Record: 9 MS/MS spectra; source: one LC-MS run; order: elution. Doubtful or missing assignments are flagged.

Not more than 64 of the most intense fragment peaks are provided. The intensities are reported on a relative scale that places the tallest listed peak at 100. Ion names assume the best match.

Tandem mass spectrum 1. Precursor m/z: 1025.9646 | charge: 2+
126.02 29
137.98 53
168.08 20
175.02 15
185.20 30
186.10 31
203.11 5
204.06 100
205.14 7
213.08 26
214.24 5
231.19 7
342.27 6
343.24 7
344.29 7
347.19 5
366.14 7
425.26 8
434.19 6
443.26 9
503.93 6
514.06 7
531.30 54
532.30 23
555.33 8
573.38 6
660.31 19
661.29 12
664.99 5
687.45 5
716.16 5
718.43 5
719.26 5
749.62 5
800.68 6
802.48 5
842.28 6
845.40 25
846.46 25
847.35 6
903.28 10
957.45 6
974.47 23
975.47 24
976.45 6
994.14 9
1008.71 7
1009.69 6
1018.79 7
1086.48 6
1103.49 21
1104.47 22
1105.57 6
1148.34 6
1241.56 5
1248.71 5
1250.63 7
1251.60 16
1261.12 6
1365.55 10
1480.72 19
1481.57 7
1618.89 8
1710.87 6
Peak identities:
531.30: y5
185.20: a2
213.08: b2
846.46: y8
975.47: y9
532.30: y5 isotope
1104.47: y10
660.31: y6
1251.60: y11
175.02: y1
1365.55: y12
443.26: b4
425.26: b4-H2O
957.45: y9-H2O
1086.48: y10-H2O
342.27: b3
1105.57: y10 isotope
847.35: y8 isotope
434.19: y4
347.19: y3
Ranked matches: {"VLETENNFEEGQ[Deamidated]EPSATR": "65%", "VLETENN[Deamidated]FEEGQEPSATR": "10%", "VLETEN[Deamidated]NFEEGQEPSATR": "10%"}
Too few site-determining ions to place the modification firmly.
From protein: Microtubule-actin cross-linking factor 1, isoforms 1/2/3/4 (Macf1, Q9QXZ0); Protein positions: 3911-3928; Species: Mus musculus

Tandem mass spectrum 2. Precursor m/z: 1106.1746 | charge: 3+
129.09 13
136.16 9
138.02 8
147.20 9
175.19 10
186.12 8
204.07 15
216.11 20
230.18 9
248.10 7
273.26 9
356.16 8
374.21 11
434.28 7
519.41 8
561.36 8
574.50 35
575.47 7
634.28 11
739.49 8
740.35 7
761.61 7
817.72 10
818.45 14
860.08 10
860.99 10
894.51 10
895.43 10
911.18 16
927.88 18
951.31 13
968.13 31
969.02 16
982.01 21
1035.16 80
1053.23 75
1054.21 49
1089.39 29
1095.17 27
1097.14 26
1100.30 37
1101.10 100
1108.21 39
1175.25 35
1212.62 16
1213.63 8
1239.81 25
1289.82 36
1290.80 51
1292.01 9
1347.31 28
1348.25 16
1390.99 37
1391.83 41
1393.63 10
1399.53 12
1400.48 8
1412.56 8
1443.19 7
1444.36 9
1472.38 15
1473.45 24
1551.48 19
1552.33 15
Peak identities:
1053.23: y20^2+
1390.99: y26^2+
1100.30: precursor-H2O^3+
1289.82: y24^2+
1175.25: y22^2+
574.50: y10^2+
968.13: b9 or y18^2+
1347.31: y25^2+
1097.14: b10
982.01: y27^3+
1551.48: y29^2+
911.18: y17^2+
1472.38: y27^2+
951.31: b9-NH3
817.72: y15^2+
860.08: y24^3+
761.61: y14^2+
1443.19: b27^2+
Ranked matches: {"SQGTYSDTKEN[Deamidated]GINGELTSADRETAEEVSAR": "80%", "SQGTYSDTKENGIN[Deamidated]GELTSADRETAEEVSAR": "10%"}
Too few site-determining ions to place the modification firmly.
From protein: Microtubule-associated protein 2 (Map2, P20357); Protein positions: 63-93; Species: Mus musculus

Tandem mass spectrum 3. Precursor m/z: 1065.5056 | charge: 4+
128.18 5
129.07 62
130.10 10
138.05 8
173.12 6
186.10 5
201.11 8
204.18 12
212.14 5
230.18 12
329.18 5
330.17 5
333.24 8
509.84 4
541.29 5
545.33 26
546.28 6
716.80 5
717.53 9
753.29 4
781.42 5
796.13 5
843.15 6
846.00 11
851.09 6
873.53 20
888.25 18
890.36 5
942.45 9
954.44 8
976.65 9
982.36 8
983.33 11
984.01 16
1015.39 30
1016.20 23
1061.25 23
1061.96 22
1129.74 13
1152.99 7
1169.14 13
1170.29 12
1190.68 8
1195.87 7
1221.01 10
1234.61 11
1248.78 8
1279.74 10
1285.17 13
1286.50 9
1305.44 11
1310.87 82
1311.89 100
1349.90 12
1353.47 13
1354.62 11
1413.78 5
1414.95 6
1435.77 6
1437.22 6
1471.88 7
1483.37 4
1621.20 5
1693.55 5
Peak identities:
1310.87: y35^3+
129.07: y1-H2O
545.33: y5
873.53: y8
1353.47: y36^3+
1285.17: y23^2+
1349.90: y24^2+
204.18: y2
1234.61: y11
1279.74: b23^2+
1221.01: y22^2+
942.45: b25^3+
1190.68: a11
201.11: b2
333.24: y3
173.12: a2
546.28: y5 isotope
890.36: b8
716.80: b13^2+
186.10: y2-H2O
541.29: b5
1621.20: y29^2+
1693.55: b30^2+
1413.78: y25^2+
329.18: b3
509.84: b9^2+
Ranked matches: {"VTKPDLVHQEAVDKEESYESSGEHESLTMESLKPDEGK selected as M+1": "90%"}
Backbone bonds with an ion: 16 of 37; From protein: Microtubule-associated protein 2 (Map2, P20357); Protein positions: 1120-1157; Species: Mus musculus

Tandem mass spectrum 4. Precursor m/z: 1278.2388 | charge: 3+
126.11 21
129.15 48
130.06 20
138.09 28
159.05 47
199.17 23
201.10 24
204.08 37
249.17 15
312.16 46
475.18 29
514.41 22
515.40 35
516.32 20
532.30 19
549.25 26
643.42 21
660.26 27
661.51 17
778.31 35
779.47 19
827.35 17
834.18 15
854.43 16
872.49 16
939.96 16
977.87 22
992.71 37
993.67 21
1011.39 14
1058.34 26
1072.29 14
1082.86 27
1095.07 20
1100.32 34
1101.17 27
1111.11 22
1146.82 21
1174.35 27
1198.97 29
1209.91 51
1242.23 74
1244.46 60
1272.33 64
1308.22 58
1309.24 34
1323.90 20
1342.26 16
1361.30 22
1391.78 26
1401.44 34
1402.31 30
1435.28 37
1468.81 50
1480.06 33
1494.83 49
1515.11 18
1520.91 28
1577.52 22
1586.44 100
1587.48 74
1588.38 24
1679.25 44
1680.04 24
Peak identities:
1586.44: y27^2+
1308.22: y23^2+
129.15: y1-H2O
159.05: immonium W
312.16: b3
992.71: y16^2+
778.31: y12^2+
1100.32: y19^2+
1401.44: y24^2+
475.18: b4
660.26: b6
199.17: b2
532.30: b5
827.35: b8-NH3
872.49: y23^3+
Ranked matches: {"TPLYGQPSWWGEDDSGAPSEDRHQEEPYSERPK selected as M+2": "85%"}
Backbone bonds with an ion: 10 of 32; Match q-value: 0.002; From protein: Centrosomal protein of 170 kDa protein B (Cep170b, Q80U49); Protein positions: 164-196; Species: Mus musculus

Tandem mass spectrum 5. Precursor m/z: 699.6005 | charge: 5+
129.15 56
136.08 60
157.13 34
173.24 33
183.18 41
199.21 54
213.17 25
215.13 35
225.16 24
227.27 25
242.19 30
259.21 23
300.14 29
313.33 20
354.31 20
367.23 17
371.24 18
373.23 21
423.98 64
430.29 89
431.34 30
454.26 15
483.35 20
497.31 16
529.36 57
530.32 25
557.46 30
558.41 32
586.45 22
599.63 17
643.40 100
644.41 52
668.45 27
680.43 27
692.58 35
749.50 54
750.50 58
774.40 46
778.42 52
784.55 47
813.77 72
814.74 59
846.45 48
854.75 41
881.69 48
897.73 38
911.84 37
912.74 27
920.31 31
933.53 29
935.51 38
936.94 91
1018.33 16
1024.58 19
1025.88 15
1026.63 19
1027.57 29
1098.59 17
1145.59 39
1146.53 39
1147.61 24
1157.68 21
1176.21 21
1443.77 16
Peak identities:
643.40: b7
430.29: y4
813.77: b16^2+
423.98: y8^2+
136.08: immonium Y
750.50: b22^3+
529.36: y5
129.15: a1
749.50: y7
644.41: b7 isotope
846.45: y8
1145.59: y11
911.84: b18^2+
692.58: y6
157.13: y1-H2O
431.34: y4 isotope
933.53: y9
530.32: y5 isotope
259.21: y2-NH3
586.45: b6
373.23: y3
313.33: a3 or b7-H2O^2+
497.31: b5-H2O
Ranked matches: {"RALSSAGPIPIRPPIVPVKTPTVPDSPGYVGPTR selected as M+1": "90%"}
Backbone bonds with an ion: 13 of 33; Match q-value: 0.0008; From protein: Protein MTSS 2 (Mtss2, Q6P9S0); Protein positions: 539-572; Species: Mus musculus

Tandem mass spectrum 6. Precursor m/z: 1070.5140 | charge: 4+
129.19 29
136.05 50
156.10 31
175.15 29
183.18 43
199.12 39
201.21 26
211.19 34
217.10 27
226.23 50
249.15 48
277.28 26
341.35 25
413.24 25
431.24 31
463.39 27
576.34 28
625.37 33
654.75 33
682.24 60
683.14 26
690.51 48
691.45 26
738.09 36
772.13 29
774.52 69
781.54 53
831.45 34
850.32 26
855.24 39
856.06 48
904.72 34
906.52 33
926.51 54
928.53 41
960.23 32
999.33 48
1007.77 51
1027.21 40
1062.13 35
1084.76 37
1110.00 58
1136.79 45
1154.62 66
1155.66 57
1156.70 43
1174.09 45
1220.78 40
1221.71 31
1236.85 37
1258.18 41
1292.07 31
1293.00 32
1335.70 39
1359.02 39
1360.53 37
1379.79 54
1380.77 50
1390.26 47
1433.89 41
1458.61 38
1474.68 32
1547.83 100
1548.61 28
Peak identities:
136.05: immonium Y
249.15: a2
1258.18: y33^3+
1027.21: b17^2+
1359.02: y24^2+ or b23^2+
1458.61: y26^2+
831.45: b14^2+
625.37: y6
906.52: y24^3+ or b23^3+
1474.68: y13
156.10: y1
772.13: y7
277.28: b2
Ranked matches: {"YLQTIVQHHLEPTTFEDFAAQVFSPAPYHHFPADADH selected as M+2": "85%"}
Backbone bonds with an ion: 9 of 36; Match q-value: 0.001; From protein: Ral GTPase-activating protein subunit alpha-1 (Ralgapa1, Q6GYP7); Protein positions: 1999-2035; Species: Mus musculus

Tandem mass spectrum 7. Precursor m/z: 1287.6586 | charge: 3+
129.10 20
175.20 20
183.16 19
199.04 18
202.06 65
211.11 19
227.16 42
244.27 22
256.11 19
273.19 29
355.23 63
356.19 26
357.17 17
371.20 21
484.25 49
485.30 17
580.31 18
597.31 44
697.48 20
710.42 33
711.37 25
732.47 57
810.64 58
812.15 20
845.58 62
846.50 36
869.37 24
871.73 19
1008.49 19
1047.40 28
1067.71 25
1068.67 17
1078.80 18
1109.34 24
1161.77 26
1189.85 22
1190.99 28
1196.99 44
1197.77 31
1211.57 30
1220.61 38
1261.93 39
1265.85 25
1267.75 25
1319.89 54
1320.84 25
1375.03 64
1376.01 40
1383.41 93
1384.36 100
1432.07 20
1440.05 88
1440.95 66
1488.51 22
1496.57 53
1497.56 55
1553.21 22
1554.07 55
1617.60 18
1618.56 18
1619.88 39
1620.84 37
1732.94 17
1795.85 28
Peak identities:
1383.41: y25^2+
1440.05: y26^2+
202.06: b2
845.58: y7
810.64: y14^2+
732.47: y6
1496.57: y27^2+
1196.99: y32^3+
1619.88: y14
1261.93: y23^2+
1220.61: y33^3+
1620.84: y14 isotope
846.50: y7 isotope
1211.57: y22^2+
273.19: b3
1795.85: b17-H2O
1067.71: y19^2+
1265.85: y11
869.37: b8
1553.21: y28^2+
175.20: y1
697.48: y12^2+
256.11: b3-NH3
1078.80: y29^3+
1617.60: y29^2+
1732.94: y15
Ranked matches: {"NSAPEQELLLQDTTSVSNSLLPEKAFSDIPSPYLR selected as M+1": "45%", "NSAPEQELLLQDTTSVSN[Deamidated]SLLPEKAFSDIPSPYLR": "20%", "NSAPEQELLLQ[Deamidated]DTTSVSNSLLPEKAFSDIPSPYLR": "10%"}

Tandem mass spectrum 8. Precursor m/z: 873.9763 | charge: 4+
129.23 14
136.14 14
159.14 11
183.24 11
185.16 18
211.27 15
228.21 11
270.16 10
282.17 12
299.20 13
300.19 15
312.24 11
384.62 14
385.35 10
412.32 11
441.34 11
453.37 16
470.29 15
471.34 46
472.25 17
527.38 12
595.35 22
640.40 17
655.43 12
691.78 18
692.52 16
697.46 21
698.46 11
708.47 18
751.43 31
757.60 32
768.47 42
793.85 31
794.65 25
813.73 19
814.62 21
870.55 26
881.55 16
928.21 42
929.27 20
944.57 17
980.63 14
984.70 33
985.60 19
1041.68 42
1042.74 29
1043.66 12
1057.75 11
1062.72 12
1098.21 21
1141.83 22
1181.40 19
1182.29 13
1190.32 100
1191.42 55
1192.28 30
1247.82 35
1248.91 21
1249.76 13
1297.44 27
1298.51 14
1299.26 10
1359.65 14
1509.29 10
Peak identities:
471.34: y5
1041.68: y21^2+
928.21: y19^2+
768.47: b7
984.70: y11 or y20^2+
757.60: y16^2+
751.43: b7-NH3
1141.83: y23^2+
1098.21: y22^2+
697.46: b6
472.25: y5 isotope
453.37: y5-H2O or b4-NH3
881.55: b8
470.29: b4
300.19: y6^2+ or y3-NH3
129.23: y1-H2O
980.63: b9
299.20: y3-H2O
159.14: y3^2+
698.46: b6 isotope
Ranked matches: {"QLEVINAIVDP[Oxidation]SLNLDLLMGNRAPSGSGQPGLGK selected as M+3": "65%"}

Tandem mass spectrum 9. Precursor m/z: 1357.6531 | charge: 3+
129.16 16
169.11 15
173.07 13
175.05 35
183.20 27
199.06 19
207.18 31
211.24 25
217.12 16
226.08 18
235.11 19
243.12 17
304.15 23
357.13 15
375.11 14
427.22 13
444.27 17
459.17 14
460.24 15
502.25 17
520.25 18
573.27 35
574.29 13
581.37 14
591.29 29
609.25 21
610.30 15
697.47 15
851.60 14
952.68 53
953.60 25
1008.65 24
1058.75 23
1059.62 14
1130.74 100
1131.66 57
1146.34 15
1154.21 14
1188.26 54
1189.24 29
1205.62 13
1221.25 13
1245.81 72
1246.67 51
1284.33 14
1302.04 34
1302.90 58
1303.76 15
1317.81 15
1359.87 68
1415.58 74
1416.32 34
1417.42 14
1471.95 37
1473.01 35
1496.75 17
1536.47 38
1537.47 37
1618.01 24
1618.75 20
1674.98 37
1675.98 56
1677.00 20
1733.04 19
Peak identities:
1130.74: y21^2+
1415.58: y26^2+
1245.81: y23^2+
1675.98: b31^2+
1188.26: y22^2+
952.68: y17^2+
1536.47: y28^2+
1674.98: y30^2+
1471.95: y27^2+
175.05: y1
1302.04: y24^2+
207.18: a2
591.29: b6-H2O
1618.01: y29^2+
1058.75: y19^2+
304.15: b3-H2O or y5^2+
609.25: b6
235.11: b2
226.08: b4^2+
520.25: b5-H2O
444.27: y4
217.12: b2-H2O
581.37: y10^2+ or a6
1154.21: b22-H2O^2+
427.22: y4-NH3
Ranked matches: {"SFSESAINYEIIIIDDGSPDGTREVAEQLAEIYGPDR selected as M+1": "75%", "SFSESAIN[Deamidated]YEIIIIDDGSPDGTREVAEQLAEIYGPDR": "10%"}
From protein: Dolichol-phosphate mannosyltransferase subunit 1 (Dpm1, O70152); Protein positions: 50-86; Species: Mus musculus

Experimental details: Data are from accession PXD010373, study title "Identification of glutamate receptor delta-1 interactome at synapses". The sample material stems from Mus musculus. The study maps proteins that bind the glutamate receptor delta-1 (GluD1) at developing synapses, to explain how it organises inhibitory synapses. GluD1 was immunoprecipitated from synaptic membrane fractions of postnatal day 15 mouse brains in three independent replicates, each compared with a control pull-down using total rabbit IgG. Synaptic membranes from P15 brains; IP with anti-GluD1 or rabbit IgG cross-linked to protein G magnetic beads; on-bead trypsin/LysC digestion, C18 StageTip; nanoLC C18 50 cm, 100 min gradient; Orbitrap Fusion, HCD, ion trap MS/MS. Sample details: strain: Swiss; material: brain synaptic membrane fraction; time: postnatal day 15; extract: immunoprecipitation, on-bead tryptic digest. The digestion used trypsin. The instrument in this experiment was Orbitrap Fusion Lumos; ions were fragmented by HCD. Low-resolution MS/MS; allow 0.5 m/z on fragment masses.